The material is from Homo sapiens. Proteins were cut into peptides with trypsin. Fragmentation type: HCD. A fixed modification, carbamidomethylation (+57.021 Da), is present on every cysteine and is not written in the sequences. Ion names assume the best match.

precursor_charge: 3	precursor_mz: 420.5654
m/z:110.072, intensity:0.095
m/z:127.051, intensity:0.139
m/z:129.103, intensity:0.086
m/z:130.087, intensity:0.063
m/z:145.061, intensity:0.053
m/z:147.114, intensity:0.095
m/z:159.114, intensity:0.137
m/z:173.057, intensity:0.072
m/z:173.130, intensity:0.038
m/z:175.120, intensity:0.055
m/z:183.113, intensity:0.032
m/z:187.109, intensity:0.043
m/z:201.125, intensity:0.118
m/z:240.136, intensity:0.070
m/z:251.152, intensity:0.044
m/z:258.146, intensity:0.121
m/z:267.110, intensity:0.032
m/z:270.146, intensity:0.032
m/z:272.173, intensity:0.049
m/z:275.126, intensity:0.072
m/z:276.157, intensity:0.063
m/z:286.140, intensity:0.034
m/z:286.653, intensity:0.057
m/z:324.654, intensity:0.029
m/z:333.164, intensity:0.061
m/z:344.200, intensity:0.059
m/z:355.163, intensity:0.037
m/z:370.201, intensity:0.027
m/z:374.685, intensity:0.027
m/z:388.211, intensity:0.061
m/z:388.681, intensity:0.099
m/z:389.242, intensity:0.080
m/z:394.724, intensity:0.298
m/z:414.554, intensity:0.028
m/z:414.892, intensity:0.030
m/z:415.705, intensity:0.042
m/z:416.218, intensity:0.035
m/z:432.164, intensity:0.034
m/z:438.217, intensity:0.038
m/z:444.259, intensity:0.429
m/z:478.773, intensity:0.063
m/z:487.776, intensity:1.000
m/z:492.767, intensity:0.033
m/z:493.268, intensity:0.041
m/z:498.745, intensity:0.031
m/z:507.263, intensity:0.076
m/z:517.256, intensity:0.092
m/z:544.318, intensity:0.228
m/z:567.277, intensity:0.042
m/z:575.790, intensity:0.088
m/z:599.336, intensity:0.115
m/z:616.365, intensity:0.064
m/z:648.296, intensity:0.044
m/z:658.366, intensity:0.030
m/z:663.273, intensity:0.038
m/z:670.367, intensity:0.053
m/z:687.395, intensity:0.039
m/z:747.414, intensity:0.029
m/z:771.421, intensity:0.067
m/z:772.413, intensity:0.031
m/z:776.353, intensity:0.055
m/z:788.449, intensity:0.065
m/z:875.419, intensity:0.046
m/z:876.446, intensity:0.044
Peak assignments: {"175.120": "y1 +R", "272.173": "y2 +P", "687.395": "y6", "344.200": "y6^2", "788.449": "y7 +T", "394.724": "y7^2", "444.259": "y8^2 +V", "487.776": "y9^2 +S", "544.318": "y10^2 +L", "173.057": "b2 +GD", "286.140": "b3 +L", "670.367": "y6-NH3", "771.421": "y7-NH3", "478.773": "y9-H2O^2", "355.163": "b4-H2O", "145.061": "a2", "258.146": "a3", "414.892": "precursor-NH3^3", "159.114": "int SV-CO", "173.130": "int LS-CO", "183.113": "int LS-H2O", "187.109": "int SV", "201.125": "int LS"}
Top hit: GDLSVTASTRPR
Match probability: 99%
Modifications: none
Calculated monoisotopic mass: 1258.6630 Da
Matched intensity: 57%
Bonds covered: 7 of 11
Protein: Mediator of RNA polymerase II transcription subunit 12-like protein (MED12L, Q86YW9)
Position in protein: 625-636
Measured neutral mass: 1258.674 Da
Residues the ladder does not order: G1-D2, A7-R10